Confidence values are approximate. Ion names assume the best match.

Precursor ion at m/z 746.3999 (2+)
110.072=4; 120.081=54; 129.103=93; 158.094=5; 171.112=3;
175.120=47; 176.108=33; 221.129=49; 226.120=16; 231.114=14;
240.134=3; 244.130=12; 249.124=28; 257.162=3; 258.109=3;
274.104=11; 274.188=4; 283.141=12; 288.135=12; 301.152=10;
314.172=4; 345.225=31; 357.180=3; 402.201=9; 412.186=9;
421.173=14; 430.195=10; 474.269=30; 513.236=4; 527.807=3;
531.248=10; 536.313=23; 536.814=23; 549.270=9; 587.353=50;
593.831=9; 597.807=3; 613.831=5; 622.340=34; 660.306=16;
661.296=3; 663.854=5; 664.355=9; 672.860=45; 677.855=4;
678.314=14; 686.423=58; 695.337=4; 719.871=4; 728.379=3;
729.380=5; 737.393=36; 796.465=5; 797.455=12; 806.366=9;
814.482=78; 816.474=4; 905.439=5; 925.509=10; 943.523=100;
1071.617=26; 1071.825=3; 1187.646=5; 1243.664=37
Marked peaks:
mz,ion
175.120,y1 +R
274.188,y2 +V
345.225,y3 +A
474.269,y4 +E
587.353,y5 +I
686.423,y6 +V
814.482,y7 +Q
943.523,y8 +E
1071.617,y9 +K
536.313,y9^2
593.831,y10^2 +D
1243.664,y11 +G
622.340,y11^2
672.860,y12^2 +T
249.124,b2 +FT
421.173,b4 +GD
549.270,b5 +K
678.314,b6 +E
806.366,b7 +Q
905.439,b8 +V
158.094,y1-NH3
257.162,y2-NH3
796.465,y7-H2O
797.455,y7-NH3
925.509,y8-H2O
663.854,y12-H2O^2
664.355,y12-NH3^2
231.114,b2-H2O
288.135,b3-H2O
660.306,b6-H2O
221.129,a2
737.393,precursor-H2O^2
171.112,internal-AV
244.130,internal-DK
258.109,internal-EQ
274.104,internal-TGD
301.152,internal-GDK
314.172,internal-IEA
357.180,internal-EQV
402.201,internal-TGDK
430.195,internal-GDKE
120.081,imm. F
536.814,y9^2 iso1
Best hit: FTGDKEQVIEAVR (0.99)
Modifications: none
Precursor error: +8.3 ppm
Explained intensity: 81%
Bond coverage: 12 of 12
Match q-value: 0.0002
From protein: 6-phosphogluconate dehydrogenase, decarboxylating (gnd, Q8TA03)
Protein's organism: Dictyostelium discoideum
Order taken from the database: none

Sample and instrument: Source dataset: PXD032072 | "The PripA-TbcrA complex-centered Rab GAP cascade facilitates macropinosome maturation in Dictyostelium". Species of origin: Dictyostelium discoideum. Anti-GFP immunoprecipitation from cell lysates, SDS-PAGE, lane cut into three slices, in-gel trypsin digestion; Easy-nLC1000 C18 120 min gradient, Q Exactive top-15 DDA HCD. Enzyme: trypsin. These are HCD spectra acquired on Q Exactive.